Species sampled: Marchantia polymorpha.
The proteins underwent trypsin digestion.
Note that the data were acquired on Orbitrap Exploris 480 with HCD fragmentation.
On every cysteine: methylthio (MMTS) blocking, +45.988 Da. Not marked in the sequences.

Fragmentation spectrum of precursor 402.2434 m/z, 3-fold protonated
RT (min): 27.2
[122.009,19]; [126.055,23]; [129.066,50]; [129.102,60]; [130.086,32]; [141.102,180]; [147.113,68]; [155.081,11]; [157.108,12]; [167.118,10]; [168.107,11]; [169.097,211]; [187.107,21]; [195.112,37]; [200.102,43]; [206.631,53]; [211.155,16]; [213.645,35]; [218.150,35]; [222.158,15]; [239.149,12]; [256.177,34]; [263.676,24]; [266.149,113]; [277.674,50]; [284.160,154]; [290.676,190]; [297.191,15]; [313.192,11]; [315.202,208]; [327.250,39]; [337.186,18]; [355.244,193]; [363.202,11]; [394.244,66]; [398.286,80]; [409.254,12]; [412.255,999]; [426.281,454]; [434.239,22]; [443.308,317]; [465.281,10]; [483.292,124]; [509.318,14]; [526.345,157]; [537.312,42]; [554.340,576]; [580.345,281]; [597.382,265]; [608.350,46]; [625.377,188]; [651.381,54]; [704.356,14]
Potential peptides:
1. RVVAQAPAPPAK	99%
Modified residues: none | Monoisotopic mass: 1203.7088 Da | Backbone bonds with an ion: 10 of 11 | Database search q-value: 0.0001 | Residues the ladder does not order: R1-V2
Interpreted peaks:
| m/z | ion |
|---|---|
| 147.113 | y1 |
| 218.150 | y2 |
| 315.202 | y3 |
| 412.255 | y4 |
| 206.631 | y4(2+) |
| 483.292 | y5 |
| 580.345 | y6 |
| 290.676 | y6(2+) |
| 651.381 | y7 |
| 256.177 | b2 |
| 355.244 | b3 |
| 426.281 | b4 |
| 213.645 | b4(2+) |
| 554.340 | b5 |
| 277.674 | b5(2+) |
| 625.377 | b6 |
| 313.192 | b6(2+) |
| 129.102 | y1-H2O |
| 130.086 | y1-NH3 |
| 297.191 | y3-H2O |
| 394.244 | y4-H2O |
| 239.149 | b2-NH3 |
| 409.254 | b4-NH3 |
| 537.312 | b5-NH3 |
| 608.350 | b6-NH3 |
| 327.250 | a3 |
| 398.286 | a4 |
| 526.345 | a5 |
| 597.382 | a6 |
| 141.102 | int. AP-CO |
| 167.118 | int. PP-CO |
| 169.097 | int. AP |
| 195.112 | int. PP |
| 200.102 | int. AQ |
| 266.149 | int. PAP |
| 337.186 | int. APAP |
| 363.202 | int. PAPP |
| 434.239 | int. PAPPA |